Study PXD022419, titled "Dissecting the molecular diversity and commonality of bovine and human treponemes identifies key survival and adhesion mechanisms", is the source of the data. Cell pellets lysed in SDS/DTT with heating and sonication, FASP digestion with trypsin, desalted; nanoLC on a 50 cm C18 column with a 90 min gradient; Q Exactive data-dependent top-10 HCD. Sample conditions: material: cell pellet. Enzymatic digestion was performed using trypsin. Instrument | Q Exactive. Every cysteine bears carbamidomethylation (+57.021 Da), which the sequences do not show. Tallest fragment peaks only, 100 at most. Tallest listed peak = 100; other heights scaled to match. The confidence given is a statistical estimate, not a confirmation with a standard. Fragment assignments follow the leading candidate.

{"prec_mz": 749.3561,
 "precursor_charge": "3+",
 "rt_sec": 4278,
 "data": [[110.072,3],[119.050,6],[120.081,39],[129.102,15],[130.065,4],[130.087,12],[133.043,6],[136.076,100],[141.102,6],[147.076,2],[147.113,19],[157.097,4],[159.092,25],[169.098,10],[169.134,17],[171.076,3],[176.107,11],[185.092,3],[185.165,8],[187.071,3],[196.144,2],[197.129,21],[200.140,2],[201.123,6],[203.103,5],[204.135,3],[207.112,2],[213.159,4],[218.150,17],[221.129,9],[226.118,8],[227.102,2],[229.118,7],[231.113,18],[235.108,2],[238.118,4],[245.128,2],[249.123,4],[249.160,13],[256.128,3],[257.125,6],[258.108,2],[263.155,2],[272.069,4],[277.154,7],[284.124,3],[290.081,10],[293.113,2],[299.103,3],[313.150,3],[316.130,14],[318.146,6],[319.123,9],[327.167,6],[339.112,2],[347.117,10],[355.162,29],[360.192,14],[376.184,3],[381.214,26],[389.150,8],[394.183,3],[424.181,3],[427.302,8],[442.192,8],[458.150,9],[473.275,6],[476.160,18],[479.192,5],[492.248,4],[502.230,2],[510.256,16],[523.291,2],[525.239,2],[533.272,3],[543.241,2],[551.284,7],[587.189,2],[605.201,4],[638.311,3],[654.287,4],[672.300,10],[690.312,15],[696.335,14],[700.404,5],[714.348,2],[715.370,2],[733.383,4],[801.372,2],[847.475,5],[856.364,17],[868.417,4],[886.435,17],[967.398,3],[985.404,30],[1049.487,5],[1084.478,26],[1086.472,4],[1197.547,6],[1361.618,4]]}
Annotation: F immonium 120.08, y1-18 129.10, y1-17 130.09, C(cam) immonium 133.04, Y immonium 136.08, int PA-28 141.10, y1 147.11, int SP-28 157.10, W immonium 159.09, int PA 169.10, int PV-28 169.13, int SP 185.09, int LV-28 185.17, int GE 187.07, int PV 197.13, y2-18 200.14, y2-17 201.12, int YA-28 207.11, int LV 213.16, y2 218.15, a2 221.13, int PAG 226.12, int EP 227.10, int VE 229.12, b2-18 231.11, int YA 235.11, int SPA-18 238.12, b2 249.12, int YL-28 249.16, int SPA 256.13, int AGE 258.11, int EC-18 272.07, int YL 277.15, int GEP 284.12, int EC 290.08, int EY 293.11, int SPAG 313.15, int WE 316.13, b3-18 318.15, int CW-28 319.12, int CW 347.12, int PAGE 355.16, int PVY 360.19, y3 381.21, int VEC 389.15, int ECW-18 458.15, int PVYL 473.28, int ECW 476.16, int WEY 479.19, y4-18 492.25, int LVEC 502.23, y4 510.26, int PAGEPV 551.28, int ECWE 605.20, b7-18 672.30, b7 690.31, y5 696.34, y6 856.36, b9-18 868.42, b9 886.44, y7-18 967.40, y7 985.40, b10 1049.49, y8 1084.48, y9 1197.55
Suggested sequence: FTSPAGEPVYLVECWEYAK
Probability correct: 0.99
Other possibilities: none
Elemental formula: C105H148N22O31S | Calculated mass: 2245.0402 Da | Cleavages seen: 12 of 18 | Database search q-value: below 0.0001 | Residues the ladder does not order: F1-T2, S3-E7, P8-V9